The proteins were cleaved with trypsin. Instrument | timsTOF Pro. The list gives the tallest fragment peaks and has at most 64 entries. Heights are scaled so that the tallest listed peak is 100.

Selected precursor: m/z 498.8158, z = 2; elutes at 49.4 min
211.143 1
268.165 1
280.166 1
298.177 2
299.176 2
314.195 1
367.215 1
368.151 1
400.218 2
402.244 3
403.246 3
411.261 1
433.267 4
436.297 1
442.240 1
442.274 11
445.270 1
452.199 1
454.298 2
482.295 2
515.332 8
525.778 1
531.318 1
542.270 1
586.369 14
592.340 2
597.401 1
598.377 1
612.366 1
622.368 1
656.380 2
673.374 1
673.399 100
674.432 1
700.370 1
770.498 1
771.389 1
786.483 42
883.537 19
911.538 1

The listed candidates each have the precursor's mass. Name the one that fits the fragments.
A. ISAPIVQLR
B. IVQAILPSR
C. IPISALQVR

C: IPISALQVR. Matched b and y ions per candidate: 4 for A, 2 for B and 10 for C.

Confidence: 0.99
Peak identities: b2 at 211.143; PIS-H2O internal at 280.166; PIS internal at 298.177; SALQ internal at 400.218; y3 at 402.244; b4 at 411.261; y8-H2O^2 at 433.267; y8^2 at 442.274; b5 at 482.295; y4 at 515.332; y5 at 586.369; y6-NH3 at 656.380; y6 at 673.399; y7 at 786.483; y8 at 883.537